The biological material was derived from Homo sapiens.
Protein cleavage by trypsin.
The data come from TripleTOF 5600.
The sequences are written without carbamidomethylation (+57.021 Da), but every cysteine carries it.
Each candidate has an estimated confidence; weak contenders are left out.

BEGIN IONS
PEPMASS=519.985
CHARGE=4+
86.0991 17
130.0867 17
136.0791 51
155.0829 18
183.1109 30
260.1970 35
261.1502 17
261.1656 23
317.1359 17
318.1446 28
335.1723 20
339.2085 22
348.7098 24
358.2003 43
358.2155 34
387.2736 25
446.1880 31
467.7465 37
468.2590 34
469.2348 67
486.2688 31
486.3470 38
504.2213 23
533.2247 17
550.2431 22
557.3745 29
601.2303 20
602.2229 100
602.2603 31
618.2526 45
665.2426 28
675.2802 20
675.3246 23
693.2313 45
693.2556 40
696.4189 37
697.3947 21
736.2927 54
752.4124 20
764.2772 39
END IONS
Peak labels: 358.2155 (y_4), 486.2688 (y_5 +Q), 696.4189 (y_7 +PI), 348.7098 (y_7++), 317.1359 (b_2 +RC), 446.1880 (b_3 +E), 533.2247 (b_4 +S), 693.2556 (b_5 +C), 764.2772 (b_6 +A), 130.0867 (y_1-NH3), 469.2348 (y_5-NH3), 736.2927 (a_6), 339.2085 (PIQ internal), 86.0991 (Imm-L/I), 136.0791 (Imm-Y)
Proposed sequence: RCESCAPGYEGNPIQPGGK
How sure: 90%
Modifications: only the fixed ones; Matched intensity: 39%; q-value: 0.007; Protein: Basement membrane-specific heparan sulfate proteoglycan core protein (HSPG2, P98160); Residues: 850-868; Protein's organism: Homo sapiens; Neutral mass: 2075.911 Da